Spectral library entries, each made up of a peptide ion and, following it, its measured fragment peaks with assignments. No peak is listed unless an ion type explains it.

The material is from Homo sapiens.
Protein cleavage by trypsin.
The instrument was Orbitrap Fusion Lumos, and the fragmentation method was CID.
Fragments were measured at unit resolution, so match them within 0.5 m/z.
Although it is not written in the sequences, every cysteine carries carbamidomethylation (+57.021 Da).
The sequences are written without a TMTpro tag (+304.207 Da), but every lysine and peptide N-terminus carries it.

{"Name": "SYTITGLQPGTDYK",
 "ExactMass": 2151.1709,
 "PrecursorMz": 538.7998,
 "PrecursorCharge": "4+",
 "productMz": [307.75, 385.27, 435.77, 451.36, 464.33, 492.90, 520.88, 556.89, 604.45, 613.45, 633.05, 638.42, 642.13, 656.47, 692.47, 769.48, 769.94, 1168.73],
 "rel": [1907, 3573, 10000, 8364, 1572, 3340, 4215, 1337, 1658, 1782, 9165, 1324, 5988, 2564, 3655, 3445, 2038, 1415],
 "ann": ["y2²⁺", "b4²⁺", "b5²⁺", "y1", "b6²⁺", "y6²⁺", "b7²⁺", "y7²⁺", "y8-H2O²⁺", "y8²⁺", "y9-H2O²⁺ or b9²⁺", "b3-H2O", "y9²⁺", "b3", "y10²⁺", "b4", "b12²⁺", "b8"]}
Assignment confidence: 99%